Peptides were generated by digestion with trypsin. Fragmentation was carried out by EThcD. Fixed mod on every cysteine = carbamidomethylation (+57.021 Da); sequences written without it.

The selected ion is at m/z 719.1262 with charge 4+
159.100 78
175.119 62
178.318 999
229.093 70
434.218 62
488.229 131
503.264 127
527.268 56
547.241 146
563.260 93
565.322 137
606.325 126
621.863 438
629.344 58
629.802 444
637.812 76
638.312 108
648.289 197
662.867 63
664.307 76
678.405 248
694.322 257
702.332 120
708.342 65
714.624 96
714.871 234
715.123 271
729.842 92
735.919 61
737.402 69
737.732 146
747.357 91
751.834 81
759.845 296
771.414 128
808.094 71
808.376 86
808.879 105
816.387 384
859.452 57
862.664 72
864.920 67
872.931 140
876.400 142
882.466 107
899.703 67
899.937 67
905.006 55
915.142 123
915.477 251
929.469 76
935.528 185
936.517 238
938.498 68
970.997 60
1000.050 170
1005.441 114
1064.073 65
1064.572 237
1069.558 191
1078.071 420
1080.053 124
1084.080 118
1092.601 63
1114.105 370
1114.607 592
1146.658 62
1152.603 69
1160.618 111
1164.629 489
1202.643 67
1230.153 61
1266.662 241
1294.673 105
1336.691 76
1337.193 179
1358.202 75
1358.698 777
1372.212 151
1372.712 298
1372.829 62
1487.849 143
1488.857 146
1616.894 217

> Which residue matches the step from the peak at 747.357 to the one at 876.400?
The gap equals 129.043 and corresponds to glutamate (E), which has a residue mass of 129.043.

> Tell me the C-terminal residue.
R, arginine.

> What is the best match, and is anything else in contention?
NNPEVHLIVLLIDERPEEVTEMQR - 0.99

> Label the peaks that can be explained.
175.119,y1
434.218,y3
563.260,y4
664.307,y5
637.812,y10 2+
702.332,y11 2+
759.845,y12 2+
816.387,y13 2+
872.931,y14 2+
929.469,y15 2+
1160.618,y19 2+
882.466,y22 3+
159.100,z1
547.241,z4
648.289,z5
747.357,z6
876.400,z7
1005.441,z8
629.802,z10 2+
694.322,z11 2+
751.834,z12 2+
808.376,z13 2+
864.920,z14 2+
970.997,z16 2+
1084.080,z18 2+
1152.603,z19 2+
1266.662,z21 2+
1372.212,z23 2+
915.142,z23 3+
229.093,b2
565.322,b10 2+
621.863,b11 2+
678.405,b12 2+
735.919,b13 2+
737.402,b19 3+
708.342,c6
1146.658,c10
1372.829,c12
1487.849,c13
1616.894,c14
935.528,c16 2+
1000.050,c17 2+
1064.572,c18 2+
1114.105,c19 2+
1164.629,c20 2+
1294.673,c22 2+
1358.698,c23 2+
714.624,precursor-H2O 4+
714.871,precursor-NH3 4+
638.312,y10 2+ iso1
715.123,precursor-NH3 4+ iso1
737.732,b19 3+ iso1
808.879,z13 2+ iso1
915.477,z23 3+ iso1
1114.607,c19 2+ iso1
1372.712,z23 2+ iso1
1488.857,c13 iso1

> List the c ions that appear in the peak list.
c6, c10, c12, c13, c14, c16, c17, c18, c19, c20, c22 and c23.

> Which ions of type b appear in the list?
b2, b10, b11, b12, b13 and b19.